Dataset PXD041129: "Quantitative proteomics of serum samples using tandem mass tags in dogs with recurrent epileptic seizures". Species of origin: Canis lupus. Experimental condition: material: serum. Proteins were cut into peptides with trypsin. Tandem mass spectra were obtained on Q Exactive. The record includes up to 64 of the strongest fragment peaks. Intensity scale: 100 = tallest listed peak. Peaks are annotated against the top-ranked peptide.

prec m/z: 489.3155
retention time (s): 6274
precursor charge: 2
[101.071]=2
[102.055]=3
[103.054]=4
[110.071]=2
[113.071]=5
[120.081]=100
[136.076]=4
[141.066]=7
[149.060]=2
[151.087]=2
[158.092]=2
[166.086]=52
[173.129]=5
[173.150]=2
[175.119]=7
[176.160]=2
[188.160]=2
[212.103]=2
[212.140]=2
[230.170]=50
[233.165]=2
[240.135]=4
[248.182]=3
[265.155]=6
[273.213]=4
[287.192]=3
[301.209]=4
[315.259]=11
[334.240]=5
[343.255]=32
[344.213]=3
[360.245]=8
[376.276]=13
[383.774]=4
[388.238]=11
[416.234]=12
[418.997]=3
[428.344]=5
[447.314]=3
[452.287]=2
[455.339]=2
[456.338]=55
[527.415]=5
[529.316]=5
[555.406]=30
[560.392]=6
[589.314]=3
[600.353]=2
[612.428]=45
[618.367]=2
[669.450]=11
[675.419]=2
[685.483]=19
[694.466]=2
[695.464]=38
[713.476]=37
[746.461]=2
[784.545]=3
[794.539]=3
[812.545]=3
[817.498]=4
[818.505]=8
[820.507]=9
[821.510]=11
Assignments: 120.081 -> immonium F | 166.086 -> y1+ | 230.170 -> cleaved tag | 265.155 -> y2+ | 315.259 -> a1+ | 343.255 -> b1+ | 428.344 -> a2+ | 456.338 -> b2+ | 527.415 -> a3+ | 555.406 -> b3+ | 612.428 -> b4+ | 685.483 -> a5+ | 695.464 -> b5-H2O+ | 713.476 -> b5+ | 784.545 -> a6+ | 794.539 -> b6-H2O+ | 812.545 -> b6+
Best candidate: (+229.16)-LLVGTVF (firm)
Chemical formula: C45[13C]4H81N8[15N]O11; Cleavages seen: 6 of 6; Protein match: Paraoxonase (PON1, A0A8C0NUH5); Protein's organism: Canis lupus; Measured neutral mass: 976.616 Da; Cleavage: one end was not made by the enzyme